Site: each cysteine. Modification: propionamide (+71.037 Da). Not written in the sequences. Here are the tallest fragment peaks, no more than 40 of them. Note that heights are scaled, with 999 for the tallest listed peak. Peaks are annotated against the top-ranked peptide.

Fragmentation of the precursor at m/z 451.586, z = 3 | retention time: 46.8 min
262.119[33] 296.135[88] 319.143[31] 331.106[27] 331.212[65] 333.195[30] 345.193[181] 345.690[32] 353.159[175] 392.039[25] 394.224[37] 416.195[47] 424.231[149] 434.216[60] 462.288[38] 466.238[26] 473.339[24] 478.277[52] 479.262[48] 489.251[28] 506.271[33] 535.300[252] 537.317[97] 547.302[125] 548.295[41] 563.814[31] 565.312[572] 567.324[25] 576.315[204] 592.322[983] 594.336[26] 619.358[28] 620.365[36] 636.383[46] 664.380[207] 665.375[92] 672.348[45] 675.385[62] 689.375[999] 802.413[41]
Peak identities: {"262.12": "int(GGF)", "296.14": "b3", "319.14": "int(GGFG)", "331.21": "y3", "345.19": "y7++", "353.16": "b4", "416.20": "int(PGGFG)", "434.22": "b5-H2O", "478.28": "y4", "535.30": "y5", "537.32": "a6", "547.30": "b6-H2O", "565.31": "b6", "592.32": "y6", "636.38": "a7", "664.38": "b7", "672.35": "y7-NH3", "689.38": "y7"}
Match: SAHGVLVPGGFGVR - 99%
Modified residues: none; Explained intensity: 79%; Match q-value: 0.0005; Protein: CTP synthase 1 (CTPS1, P17812); Location: 363-376; Measured neutral mass: 1351.736 Da; Specificity: one end was not made by the enzyme; Order not shown by the fragments: S1-H3, V5-L6, G12-R14

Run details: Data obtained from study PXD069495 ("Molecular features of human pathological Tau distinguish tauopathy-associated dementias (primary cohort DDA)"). Origin (species): Homo sapiens. Sample conditions: material: cerebral cortex; clinical group: chronic traumatic encephalopathy; extract: sarkosyl-insoluble fraction. Protein cleavage by trypsin. The data come from timsTOF Pro.